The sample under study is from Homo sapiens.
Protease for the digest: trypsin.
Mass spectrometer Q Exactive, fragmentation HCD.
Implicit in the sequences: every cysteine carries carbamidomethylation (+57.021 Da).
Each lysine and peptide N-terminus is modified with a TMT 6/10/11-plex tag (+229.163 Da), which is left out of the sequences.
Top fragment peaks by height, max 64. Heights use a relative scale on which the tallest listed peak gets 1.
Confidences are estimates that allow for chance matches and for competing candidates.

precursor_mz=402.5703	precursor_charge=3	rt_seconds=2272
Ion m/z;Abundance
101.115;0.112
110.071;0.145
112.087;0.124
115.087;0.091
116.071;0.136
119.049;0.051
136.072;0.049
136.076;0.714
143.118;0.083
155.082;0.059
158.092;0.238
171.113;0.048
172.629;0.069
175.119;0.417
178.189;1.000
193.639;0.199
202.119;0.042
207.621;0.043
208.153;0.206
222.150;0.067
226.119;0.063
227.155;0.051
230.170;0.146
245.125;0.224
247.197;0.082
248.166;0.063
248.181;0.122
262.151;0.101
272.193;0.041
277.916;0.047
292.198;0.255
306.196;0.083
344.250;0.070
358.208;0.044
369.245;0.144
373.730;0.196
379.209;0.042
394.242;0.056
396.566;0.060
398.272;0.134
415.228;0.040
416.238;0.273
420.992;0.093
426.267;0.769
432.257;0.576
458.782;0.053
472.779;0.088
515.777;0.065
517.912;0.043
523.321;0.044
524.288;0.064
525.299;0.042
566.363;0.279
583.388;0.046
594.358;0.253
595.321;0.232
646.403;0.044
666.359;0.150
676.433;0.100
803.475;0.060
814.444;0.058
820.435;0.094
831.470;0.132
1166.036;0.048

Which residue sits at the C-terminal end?
Arginine, i.e. R.

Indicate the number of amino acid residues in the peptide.
Its length is 9 residues.

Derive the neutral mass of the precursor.
It comes to 1204.689 Da, via (m/z − 1.00728) × 3.

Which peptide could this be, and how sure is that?
RGPAYGLSR (confidence 99%)

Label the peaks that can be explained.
[(112.087, "R-NH3 immonium"), (136.076, "Y immonium"), (143.118, "int. GL-CO"), (155.082, "int. GP"), (158.092, "y1-NH3"), (171.113, "int. GL"), (175.119, "y1"), (193.639, "b1++"), (222.150, "b2++"), (226.119, "int. GPA"), (230.170, "intact tag"), (245.125, "y2-NH3"), (262.151, "y2"), (306.196, "b4++"), (358.208, "y3-NH3"), (379.209, "b5-NH3++"), (396.566, "parent-H2O+++"), (415.228, "y4-NH3"), (416.238, "b6++"), (426.267, "b2-NH3"), (432.257, "y4"), (472.779, "b7++"), (523.321, "b3-NH3"), (594.358, "b4-NH3"), (595.321, "y5"), (666.359, "y6"), (803.475, "a6"), (814.444, "b6-NH3"), (820.435, "y8"), (831.470, "b6")]